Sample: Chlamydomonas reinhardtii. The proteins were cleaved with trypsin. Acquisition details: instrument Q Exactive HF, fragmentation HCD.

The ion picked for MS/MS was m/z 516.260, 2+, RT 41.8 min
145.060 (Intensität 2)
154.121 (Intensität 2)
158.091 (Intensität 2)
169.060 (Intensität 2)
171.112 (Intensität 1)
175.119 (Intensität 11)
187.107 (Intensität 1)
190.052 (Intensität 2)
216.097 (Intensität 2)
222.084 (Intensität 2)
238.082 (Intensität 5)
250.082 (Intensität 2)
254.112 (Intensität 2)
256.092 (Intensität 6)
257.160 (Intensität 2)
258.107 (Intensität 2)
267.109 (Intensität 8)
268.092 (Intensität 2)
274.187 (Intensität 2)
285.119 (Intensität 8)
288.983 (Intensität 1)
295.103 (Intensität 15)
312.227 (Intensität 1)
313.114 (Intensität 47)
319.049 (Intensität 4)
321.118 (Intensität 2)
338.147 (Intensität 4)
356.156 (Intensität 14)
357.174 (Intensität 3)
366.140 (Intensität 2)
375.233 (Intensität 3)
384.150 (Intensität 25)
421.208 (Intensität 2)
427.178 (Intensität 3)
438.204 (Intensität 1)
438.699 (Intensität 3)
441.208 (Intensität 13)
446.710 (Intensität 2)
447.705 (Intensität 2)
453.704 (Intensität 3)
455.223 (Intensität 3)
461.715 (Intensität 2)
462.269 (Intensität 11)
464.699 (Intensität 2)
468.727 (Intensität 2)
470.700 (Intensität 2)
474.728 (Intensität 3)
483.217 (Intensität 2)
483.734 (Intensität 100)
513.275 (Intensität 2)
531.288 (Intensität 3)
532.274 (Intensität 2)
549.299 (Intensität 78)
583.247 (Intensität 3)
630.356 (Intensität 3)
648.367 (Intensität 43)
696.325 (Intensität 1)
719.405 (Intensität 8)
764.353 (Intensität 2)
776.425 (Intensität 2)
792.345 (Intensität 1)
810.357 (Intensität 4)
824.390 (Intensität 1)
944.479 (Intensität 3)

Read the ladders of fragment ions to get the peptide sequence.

Taking the precursor at m/z 516.260 with its charge of 2+, we get a neutral mass of 1030.505 Da.

y ions, from the C-terminus, starting at water plus a proton (19.018):
y1 175.119: +156.101 = R
y2 274.187: +99.068 = V
y3 375.233: +101.046 = T
y4 462.269: +87.036 = S
y5 549.299: +87.030 = S
y6 648.367: +99.068 = V
y7 719.405: +71.038 = A
y8 776.425: +57.020 = G
Going from the last y ion to the whole peptide (MH+): 255.09 = residues not identified by this step

b series, read from the N-terminus, beginning at a proton (1.007):
b? 169.060: +168.053 = residues not identified by this step
b? 256.092: +87.032 = S
b? 313.114: +57.022 = G
b? 384.150: +71.036 = A
b? 483.217: +99.067 = V

The steps fix <gap 168.053>SGAVSSTVR, where a mass stands for residues that they leave open.

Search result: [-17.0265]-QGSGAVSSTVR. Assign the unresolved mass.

168.053 = [-17.0265]-QG (calculated 168.053)
Whole peptide: calculated 1030.504 Da, measured 1030.505.

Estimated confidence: 99%
Fragment matches:
mz,ion
145.060,int. GS
158.091,y1-17
169.060,b2
171.112,int. AV
175.119,y1
187.107,int. VS
216.097,int. SGA
238.082,b3-18
256.092,b3
257.160,y2-17
274.187,y2
285.119,a4
295.103,b4-18
313.114,b4
356.156,a5
366.140,b5-18
375.233,y3
384.150,b5
455.223,a6
462.269,y4
483.217,b6
531.288,y5-18
532.274,y5-17
549.299,y5
630.356,y6-18
648.367,y6
719.405,y7
776.425,y8